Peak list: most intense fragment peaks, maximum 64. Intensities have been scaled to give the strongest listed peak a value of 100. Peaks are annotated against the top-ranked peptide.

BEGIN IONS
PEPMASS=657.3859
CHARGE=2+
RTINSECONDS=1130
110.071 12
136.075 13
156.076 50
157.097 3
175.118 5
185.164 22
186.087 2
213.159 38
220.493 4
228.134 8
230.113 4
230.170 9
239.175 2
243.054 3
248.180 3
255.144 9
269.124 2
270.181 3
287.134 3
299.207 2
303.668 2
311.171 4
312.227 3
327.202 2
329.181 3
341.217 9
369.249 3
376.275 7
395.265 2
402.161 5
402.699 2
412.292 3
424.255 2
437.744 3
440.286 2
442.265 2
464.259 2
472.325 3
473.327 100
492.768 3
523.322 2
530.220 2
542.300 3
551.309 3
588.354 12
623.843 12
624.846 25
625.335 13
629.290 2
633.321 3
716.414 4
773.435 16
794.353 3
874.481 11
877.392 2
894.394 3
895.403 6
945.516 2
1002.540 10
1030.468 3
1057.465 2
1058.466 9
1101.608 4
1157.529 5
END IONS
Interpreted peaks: 473.327 y2, 213.159 b2, 185.164 a2, 773.435 y5, 588.354 y3, 874.481 y6, 1002.540 y8, 341.217 LVGA internal, 230.170 cleaved tag, 228.134 VGA internal, 376.275 y1, 402.161 TGQD internal, 716.414 y4, 230.113 GAT internal, 1101.608 y9, 270.181 LVG internal, 437.744 y6^2+, 157.097 VG internal, 329.181 VGAT internal, 412.292 a5, 492.768 y8-H2O^2+, 287.134 TGQ internal, 542.300 y9-H2O^2+, 551.309 y9^2+, 312.227 b3, 369.249 b4, 440.286 b5, 523.322 b6-H2O, 186.087 GQ internal, 464.259 y7-H2O^2+, 945.516 y7, 269.124 TGQ-H2O internal
Likeliest peptide: VLVGATGQDPK(+229.16)
How sure: near certain
Could also be: none
Mods: a TMT 6/10/11-plex tag on K11
Elemental formula: C55[13C]4H101N14[15N]O18
Theoretical neutral mass: 1312.7554 Da
Precursor mass error: +1.4 ppm
Share of listed intensity explained: 59%
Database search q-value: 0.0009
Protein's organism: Oceanidesulfovibrio marinus

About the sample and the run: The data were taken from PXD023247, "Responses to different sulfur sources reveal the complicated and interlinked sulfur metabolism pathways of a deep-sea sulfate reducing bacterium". Species sampled: Oceanidesulfovibrio marinus. Enzyme: trypsin. Spectra from Q Exactive Plus, fragmentation method HCD.